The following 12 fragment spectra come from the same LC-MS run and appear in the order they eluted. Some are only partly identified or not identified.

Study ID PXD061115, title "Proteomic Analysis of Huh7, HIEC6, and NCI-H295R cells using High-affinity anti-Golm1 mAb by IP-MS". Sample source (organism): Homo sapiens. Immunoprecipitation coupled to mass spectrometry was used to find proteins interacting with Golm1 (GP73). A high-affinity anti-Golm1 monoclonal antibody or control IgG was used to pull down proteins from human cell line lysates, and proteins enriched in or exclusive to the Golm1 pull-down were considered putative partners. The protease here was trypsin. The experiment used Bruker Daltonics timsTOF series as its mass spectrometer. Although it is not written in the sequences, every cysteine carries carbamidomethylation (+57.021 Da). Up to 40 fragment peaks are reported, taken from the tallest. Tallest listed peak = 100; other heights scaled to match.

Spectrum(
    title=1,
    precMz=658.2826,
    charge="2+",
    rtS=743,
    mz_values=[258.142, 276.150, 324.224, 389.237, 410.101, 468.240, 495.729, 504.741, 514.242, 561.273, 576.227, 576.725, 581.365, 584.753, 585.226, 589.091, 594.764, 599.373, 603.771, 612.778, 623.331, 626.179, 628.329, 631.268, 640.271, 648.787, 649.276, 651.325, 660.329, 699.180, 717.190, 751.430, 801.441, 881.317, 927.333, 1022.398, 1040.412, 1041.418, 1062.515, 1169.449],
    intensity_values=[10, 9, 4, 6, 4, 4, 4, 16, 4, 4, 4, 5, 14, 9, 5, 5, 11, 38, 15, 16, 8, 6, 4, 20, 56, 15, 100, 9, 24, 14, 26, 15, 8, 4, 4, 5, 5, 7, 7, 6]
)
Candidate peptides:
1. ECCDKPLLEK with an aluminium ion in place of three protons (+23.958 Da) (unlocalised): fairly confident, 90%
Species: Bos taurus; Precursor neutral mass: 1314.551 Da
What each peak is: 276.150 y2 | 389.237 y3 | 599.373 y5 | 589.091 b4 | 717.190 b5 | 927.333 b7 | 1040.412 b8 | 1169.449 b9 | 585.226 b9++ | 258.142 y2-H2O | 581.365 y5-H2O | 504.741 y8-H2O++ | 584.753 y9-H2O++ | 699.180 b5-H2O | 1022.398 b8-H2O | 576.227 b9-H2O++ | 576.725 b9-NH3++ | 649.276 precursor-H2O++ | 324.224 int(PLL)

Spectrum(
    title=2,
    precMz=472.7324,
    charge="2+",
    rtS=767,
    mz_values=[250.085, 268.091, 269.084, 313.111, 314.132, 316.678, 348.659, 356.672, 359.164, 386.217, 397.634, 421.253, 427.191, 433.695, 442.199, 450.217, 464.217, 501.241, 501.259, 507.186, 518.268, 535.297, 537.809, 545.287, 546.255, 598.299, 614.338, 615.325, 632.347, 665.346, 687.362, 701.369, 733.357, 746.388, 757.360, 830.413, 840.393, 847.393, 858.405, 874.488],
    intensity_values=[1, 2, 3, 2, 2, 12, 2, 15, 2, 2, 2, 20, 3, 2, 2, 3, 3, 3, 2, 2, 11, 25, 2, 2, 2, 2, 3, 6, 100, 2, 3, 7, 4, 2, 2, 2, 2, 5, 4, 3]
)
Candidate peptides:
1. N[Ammonia-loss]TNPNFVR: tentative, 60%
2. NTN[Ammonia-loss]PNFVR: doubtful, 5%
Positional isomers that this scan does not fully resolve.
Precursor neutral mass: 943.450 Da
What each peak is (best match): 421.253 y3 | 535.297 y4 | 632.347 y5 | 316.678 y5++ | 746.388 y6 | 313.111 b3 | 518.268 y4-NH3 | 615.325 y5-NH3 | 830.413 y7-NH3 | 507.186 b5-NH3 | 464.217 precursor-NH3++ | 427.191 int(TNPN)

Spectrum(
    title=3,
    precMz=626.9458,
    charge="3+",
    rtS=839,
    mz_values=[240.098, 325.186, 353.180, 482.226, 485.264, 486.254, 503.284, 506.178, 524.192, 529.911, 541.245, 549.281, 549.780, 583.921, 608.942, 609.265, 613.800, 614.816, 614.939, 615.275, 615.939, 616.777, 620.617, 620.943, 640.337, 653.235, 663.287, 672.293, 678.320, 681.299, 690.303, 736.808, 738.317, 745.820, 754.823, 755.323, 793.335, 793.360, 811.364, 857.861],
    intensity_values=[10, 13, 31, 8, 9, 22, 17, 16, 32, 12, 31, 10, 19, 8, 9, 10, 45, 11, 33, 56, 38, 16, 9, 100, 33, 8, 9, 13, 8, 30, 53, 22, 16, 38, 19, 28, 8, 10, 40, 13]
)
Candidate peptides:
1. EQLEEEEEAKHNLEK + an aluminium ion in place of three protons (+23.958 Da) (site open): fairly confident, 90%
Species: Homo sapiens; Precursor neutral mass: 1877.816 Da
What each peak is: 503.284 y4 | 640.337 y5 | 549.281 y9++ | 613.800 y10++ | 678.320 y11++ | 754.823 y12++ | 811.364 y13++ | 541.245 y13+++ | 524.192 b4 | 653.235 b5 | 485.264 y4-H2O | 486.254 y4-NH3 | 745.820 y12-H2O++ | 240.098 b2-H2O | 353.180 b3-H2O | 506.178 b4-H2O | 736.808 b12-H2O++ | 793.335 b13-H2O++ | 857.861 b14-H2O++ | 620.943 precursor-H2O+++ | 755.323 y12++ 13C

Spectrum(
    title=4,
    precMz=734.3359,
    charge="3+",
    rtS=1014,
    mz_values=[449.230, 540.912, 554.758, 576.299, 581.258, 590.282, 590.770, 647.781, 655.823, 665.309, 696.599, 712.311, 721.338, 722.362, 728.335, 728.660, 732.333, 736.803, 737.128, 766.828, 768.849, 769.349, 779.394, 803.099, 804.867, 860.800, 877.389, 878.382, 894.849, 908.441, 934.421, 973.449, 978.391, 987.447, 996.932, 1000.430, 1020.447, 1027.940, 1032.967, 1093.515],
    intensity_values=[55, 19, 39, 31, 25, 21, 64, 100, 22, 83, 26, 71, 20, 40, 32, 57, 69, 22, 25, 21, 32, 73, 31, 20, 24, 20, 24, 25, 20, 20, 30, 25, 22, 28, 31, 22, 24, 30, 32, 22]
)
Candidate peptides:
1. HAEQERDELADEITN[Deamidated]SASGK: leaning, 65%
Precursor neutral mass: 2199.986 Da
What each peak is: 449.230 y5 | 665.309 y7 | 1093.515 y11 | 554.758 b9++ | 590.282 b10++ | 647.781 b11++ | 712.311 b12++ | 768.849 b13++ | 1027.940 b19++ | 978.391 b8-NH3 | 581.258 b10-H2O++ | 728.335 precursor-H2O+++ | 728.660 precursor-NH3+++

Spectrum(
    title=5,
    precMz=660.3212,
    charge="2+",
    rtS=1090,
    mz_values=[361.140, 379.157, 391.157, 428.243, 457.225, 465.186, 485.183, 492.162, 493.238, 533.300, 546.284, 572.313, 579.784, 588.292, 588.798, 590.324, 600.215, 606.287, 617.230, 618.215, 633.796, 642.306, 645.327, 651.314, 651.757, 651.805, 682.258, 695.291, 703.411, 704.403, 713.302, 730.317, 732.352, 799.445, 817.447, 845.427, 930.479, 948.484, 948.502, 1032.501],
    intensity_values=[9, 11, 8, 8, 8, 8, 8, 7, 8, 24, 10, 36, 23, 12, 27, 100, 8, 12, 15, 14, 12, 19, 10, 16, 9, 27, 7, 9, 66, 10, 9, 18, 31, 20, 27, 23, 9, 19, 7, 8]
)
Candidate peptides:
1. SGSGT[Dehydrated]MNLGGSLTR: doubtful, 20%
2. SGS[Dehydrated]GTMNLGGSLTR: doubtful, 15%
Positional isomers that this scan does not fully resolve.
Precursor neutral mass: 1318.628 Da
What each peak is (best match): 533.300 y5 | 590.324 y6 | 703.411 y7 | 817.447 y8 | 948.502 y9 | 588.292 y12++ | 617.230 b7 | 730.317 b8 | 572.313 y6-H2O | 799.445 y8-H2O | 930.479 y9-H2O | 579.784 y12-NH3++ | 485.183 b6-H2O | 600.215 b7-NH3 | 651.314 precursor-H2O++ | 651.805 precursor-NH3++

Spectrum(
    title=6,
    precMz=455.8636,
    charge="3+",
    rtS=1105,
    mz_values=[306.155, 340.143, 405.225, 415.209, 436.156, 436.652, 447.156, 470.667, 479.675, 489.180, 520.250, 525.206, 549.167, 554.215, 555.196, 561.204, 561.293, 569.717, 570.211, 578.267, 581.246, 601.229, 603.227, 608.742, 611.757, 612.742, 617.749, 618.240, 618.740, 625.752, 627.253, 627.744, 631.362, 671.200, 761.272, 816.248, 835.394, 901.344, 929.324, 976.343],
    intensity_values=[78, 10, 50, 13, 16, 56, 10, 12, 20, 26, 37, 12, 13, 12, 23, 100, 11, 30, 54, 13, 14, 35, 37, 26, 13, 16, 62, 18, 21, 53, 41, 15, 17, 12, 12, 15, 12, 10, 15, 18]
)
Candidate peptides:
1. ILYSQCGDVMR + an aluminium ion in place of three protons (+23.958 Da) (site open): fairly confident, 90%
Precursor neutral mass: 1364.569 Da
What each peak is: 306.155 y2 | 405.225 y3 | 601.229 y5 | 761.272 y6 | 976.343 y8 | 570.211 y9++ | 436.156 y7-H2O++ | 436.652 y7-NH3++ | 479.675 y8-H2O++ | 561.204 y9-H2O++ | 617.749 y10-H2O++ | 618.240 y10-NH3++ | 618.740 y10-NH3++ 13C

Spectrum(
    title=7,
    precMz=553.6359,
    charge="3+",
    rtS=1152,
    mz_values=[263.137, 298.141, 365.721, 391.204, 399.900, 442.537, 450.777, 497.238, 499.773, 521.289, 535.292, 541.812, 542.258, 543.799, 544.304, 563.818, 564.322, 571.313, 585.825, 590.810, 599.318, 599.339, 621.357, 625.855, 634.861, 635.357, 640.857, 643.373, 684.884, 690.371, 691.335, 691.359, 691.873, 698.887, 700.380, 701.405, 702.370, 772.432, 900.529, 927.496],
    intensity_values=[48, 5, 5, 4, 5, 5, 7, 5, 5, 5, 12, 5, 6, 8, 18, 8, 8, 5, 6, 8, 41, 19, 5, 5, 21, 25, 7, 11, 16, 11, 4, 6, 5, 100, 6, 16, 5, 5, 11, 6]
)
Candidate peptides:
1. KAPPRPGPVPEAAQPF: fairly confident, 85%
Precursor error: -4.9 ppm; Backbone bonds with an ion: 5 of 15; Species: Homo sapiens; Precursor neutral mass: 1657.886 Da
What each peak is: 263.137 y2 | 391.204 y3 | 900.529 b9 | 450.777 b9++ | 563.818 b11++ | 599.339 b12++ | 634.861 b13++ | 698.887 b14++ | 625.855 b13-H2O++ | 690.371 b14-NH3++ | 298.141 int(PEA) | 497.238 int(PEAAQ) | 564.322 b11++ 13C | 635.357 b13++ 13C

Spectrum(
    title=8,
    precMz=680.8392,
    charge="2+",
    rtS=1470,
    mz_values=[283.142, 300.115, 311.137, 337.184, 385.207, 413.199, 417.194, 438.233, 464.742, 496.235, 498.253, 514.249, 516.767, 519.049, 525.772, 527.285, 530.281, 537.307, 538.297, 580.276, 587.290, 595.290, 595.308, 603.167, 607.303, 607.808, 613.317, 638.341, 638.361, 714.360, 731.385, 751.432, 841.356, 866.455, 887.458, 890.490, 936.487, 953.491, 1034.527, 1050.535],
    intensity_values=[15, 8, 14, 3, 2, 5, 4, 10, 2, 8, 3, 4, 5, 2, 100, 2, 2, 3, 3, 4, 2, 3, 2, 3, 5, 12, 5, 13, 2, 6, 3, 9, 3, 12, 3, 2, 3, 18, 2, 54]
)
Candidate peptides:
1. FYPSDITVTW[Trp->Kynurenin]K: fairly confident, 90%
Precursor error: -5.3 ppm; Backbone bonds with an ion: 9 of 10; Precursor neutral mass: 1359.664 Da
What each peak is: 337.184 y2 | 438.233 y3 | 537.307 y4 | 638.341 y5 | 751.432 y6 | 866.455 y7 | 953.491 y8 | 1050.535 y9 | 525.772 y9++ | 607.303 y10++ | 311.137 b2 | 516.767 y9-H2O++ | 283.142 a2 | 300.115 int(PSD) | 413.199 int(PSDI) | 417.194 int(SDIT) | 514.249 int(PSDIT) | 613.317 int(PSDITV)

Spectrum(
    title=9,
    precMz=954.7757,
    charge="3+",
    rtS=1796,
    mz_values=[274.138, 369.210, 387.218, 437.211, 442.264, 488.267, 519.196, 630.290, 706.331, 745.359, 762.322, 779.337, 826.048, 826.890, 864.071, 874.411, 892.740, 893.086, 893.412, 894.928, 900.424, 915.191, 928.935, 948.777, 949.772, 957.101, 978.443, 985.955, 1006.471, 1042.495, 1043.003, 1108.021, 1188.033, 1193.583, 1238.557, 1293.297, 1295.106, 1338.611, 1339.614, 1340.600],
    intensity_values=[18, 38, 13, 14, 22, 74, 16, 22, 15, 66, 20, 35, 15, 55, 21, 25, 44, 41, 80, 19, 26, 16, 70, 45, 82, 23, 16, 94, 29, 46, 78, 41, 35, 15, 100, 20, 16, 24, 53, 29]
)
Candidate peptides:
1. SVSLTCMINGFYPSDISVEWEKN[Deamidated]GK: leaning, 75%
Precursor neutral mass: 2861.305 Da
What each peak is: 745.359 y13++ | 826.890 y14++ | 900.424 y15++ | 928.935 y16++ | 985.955 y17++ | 1042.495 y18++ | 1108.021 y19++ | 1188.033 y20++ | 1238.557 y21++ | 1295.106 y22++ | 1338.611 y23++ | 892.740 y23+++ | 274.138 b3 | 387.218 b4 | 488.267 b5 | 779.337 b7 | 1006.471 b9 | 437.211 y7-H2O++ | 369.210 b4-H2O | 630.290 b6-H2O | 874.411 b8-H2O | 948.777 precursor-H2O+++ | 1043.003 y18++ 13C

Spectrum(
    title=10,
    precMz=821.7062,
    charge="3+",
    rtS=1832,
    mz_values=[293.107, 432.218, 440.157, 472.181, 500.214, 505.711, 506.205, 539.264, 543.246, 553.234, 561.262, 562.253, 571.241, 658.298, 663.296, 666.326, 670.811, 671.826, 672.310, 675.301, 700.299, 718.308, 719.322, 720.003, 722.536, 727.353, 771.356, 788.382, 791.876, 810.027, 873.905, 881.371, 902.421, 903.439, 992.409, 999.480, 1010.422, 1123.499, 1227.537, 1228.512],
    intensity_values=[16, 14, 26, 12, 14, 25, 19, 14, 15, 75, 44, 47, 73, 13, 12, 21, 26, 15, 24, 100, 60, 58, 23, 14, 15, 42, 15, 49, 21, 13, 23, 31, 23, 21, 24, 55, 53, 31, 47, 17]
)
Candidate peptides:
1. EQQNAFYEILN[Ammonia-loss]MPNLNEEQR: leaning, 70%
Precursor neutral mass: 2462.097 Da
What each peak is: 432.218 y3 | 561.262 y4 | 675.301 y5 | 788.382 y6 | 902.421 y7 | 999.480 y8 | 1227.537 y10 | 670.811 y11++ | 727.353 y12++ | 791.876 y13++ | 500.214 b4 | 571.241 b5 | 718.308 b6 | 881.371 b7 | 1010.422 b8 | 1123.499 b9 | 543.246 y4-H2O | 771.356 y6-NH3 | 553.234 b5-H2O | 700.299 b6-H2O | 992.409 b8-H2O | 440.157 int(N[Ammonia-loss]MPN)

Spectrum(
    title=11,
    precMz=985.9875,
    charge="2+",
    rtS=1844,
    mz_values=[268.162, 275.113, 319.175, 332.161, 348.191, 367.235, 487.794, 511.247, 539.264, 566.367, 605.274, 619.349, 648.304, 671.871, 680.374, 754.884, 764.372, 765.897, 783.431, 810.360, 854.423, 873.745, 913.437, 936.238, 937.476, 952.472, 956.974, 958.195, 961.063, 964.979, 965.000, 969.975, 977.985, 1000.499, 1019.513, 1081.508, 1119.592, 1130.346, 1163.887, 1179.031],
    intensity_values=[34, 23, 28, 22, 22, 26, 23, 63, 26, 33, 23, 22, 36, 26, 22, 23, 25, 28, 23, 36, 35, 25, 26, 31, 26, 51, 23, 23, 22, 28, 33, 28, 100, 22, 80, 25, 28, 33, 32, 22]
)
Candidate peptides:
1. [Delta:H(2)C(2)]-LQNELDNVSTLLEEAEK: tentative, 40%
Precursor neutral mass: 1969.960 Da
What each peak is: 605.274 y5 | 1019.513 y9 | 268.162 b2 | 511.247 b4 | 952.472 b8

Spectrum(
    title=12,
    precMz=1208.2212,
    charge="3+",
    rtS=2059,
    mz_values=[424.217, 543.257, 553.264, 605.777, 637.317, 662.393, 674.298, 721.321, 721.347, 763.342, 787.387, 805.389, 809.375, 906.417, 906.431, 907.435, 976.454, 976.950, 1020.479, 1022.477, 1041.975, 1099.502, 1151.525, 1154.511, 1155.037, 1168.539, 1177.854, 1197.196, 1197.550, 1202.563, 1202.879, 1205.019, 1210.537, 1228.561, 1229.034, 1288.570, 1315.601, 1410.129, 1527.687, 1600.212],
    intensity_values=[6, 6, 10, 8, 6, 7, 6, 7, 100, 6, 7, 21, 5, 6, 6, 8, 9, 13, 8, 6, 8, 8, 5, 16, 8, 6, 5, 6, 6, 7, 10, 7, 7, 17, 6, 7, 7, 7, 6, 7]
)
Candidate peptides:
1. VSLTCMITDFFPEDITVEWQW[Trp->Kynurenin]NGQPAENYK: tentative, 40%
Precursor neutral mass: 3621.642 Da
What each peak is: 424.217 y3 | 553.264 y4 | 721.347 y6 | 1020.479 y9 | 1210.537 y10 | 605.777 y10++ | 1154.511 y19++ | 805.389 b7 | 906.431 b8 | 1168.539 b10 | 1315.601 b11 | 543.257 b5-H2O | 674.298 b6-H2O | 787.387 b7-H2O | 1202.563 precursor-NH3+++